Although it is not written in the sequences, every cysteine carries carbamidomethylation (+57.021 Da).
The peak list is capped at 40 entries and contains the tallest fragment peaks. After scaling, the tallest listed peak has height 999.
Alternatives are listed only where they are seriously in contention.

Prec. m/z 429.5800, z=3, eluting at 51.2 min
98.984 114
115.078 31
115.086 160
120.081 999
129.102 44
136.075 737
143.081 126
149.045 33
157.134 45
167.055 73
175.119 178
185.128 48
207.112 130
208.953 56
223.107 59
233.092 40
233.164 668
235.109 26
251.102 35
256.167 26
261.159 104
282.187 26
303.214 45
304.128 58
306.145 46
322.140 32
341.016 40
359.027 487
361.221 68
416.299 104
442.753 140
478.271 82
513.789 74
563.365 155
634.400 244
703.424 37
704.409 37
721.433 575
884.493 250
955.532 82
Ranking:
1. FIAAYSAFLKR: very strong
Modified residues: none
Calculated mass: 1285.7183 Da
Precursor mass error: -0.1 ppm
Intensity explained: 86%
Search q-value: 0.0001
Protein: 40S ribosomal protein S19 (ASPBRDRAFT_129408, A0A1L9UFX8)
Residues: 14-24
Neutral mass: 1285.718 Da
Fragment annotation: 120.081 = immonium F; 136.075 = immonium Y; 233.164 = a2; 721.433 = y6; 884.493 = y7; 634.400 = y5; 175.119 = y1; 115.086 = internal AA-28; 563.365 = y4; 442.753 = y7^2; 207.112 = internal AY-28; 143.081 = internal AA; 261.159 = b2; 416.299 = y3; 478.271 = y8^2; 955.532 = y8; 513.789 = y9^2; 361.221 = y6^2; 223.107 = internal YS-28; 304.128 = internal AYS-18; 185.128 = internal IA; 306.145 = internal AAY; 303.214 = y2; 157.134 = internal IA-28; 233.092 = internal YS-18; 704.409 = y6-17; 703.424 = y6-18; 251.102 = internal YS; 322.140 = internal AYS; 256.167 = internal IAA; 282.187 = y4^2; 235.109 = internal AY

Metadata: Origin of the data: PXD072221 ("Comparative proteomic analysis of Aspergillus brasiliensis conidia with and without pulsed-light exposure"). The origin of the sample is Aspergillus brasiliensis CBS 101740. Proteins briefly migrated in SDS-PAGE, excised as a single band, cysteines alkylated, trypsin digested; label-free LC-MS/MS on a Q Exactive HF. Recorded for this sample: strain: CBS 101740; material: conidia; treatment: pulsed light; dose: 1.24 J/cm2. The protease here was trypsin. Mass spectrometer used: Q Exactive HF.